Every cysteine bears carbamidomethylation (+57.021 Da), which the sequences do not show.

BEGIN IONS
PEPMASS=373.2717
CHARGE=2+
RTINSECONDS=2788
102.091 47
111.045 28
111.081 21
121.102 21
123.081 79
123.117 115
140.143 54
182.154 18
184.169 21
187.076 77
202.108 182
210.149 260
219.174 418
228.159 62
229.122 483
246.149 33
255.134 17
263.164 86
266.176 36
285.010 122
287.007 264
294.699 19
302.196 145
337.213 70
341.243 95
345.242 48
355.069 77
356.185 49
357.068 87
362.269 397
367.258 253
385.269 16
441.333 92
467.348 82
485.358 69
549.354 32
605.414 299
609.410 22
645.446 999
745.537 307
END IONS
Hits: no peptide assigned
Precursor neutral mass: 744.529 Da

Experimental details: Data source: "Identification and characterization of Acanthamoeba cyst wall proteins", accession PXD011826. The sample was taken from Acanthamoeba castellanii str. Neff. Cysts bead-beaten, cyst walls purified on Percoll gradient and membrane filtration, reduced, alkylated, trypsin or chymotrypsin digestion; C18 nanoUPLC, 2-40% ACN gradient 40 or 90 min, Q Exactive or Q Exactive HF, data-dependent. The sample: strain: Neff; material: purified mature cyst walls. Proteins were subjected to digestion with trypsin.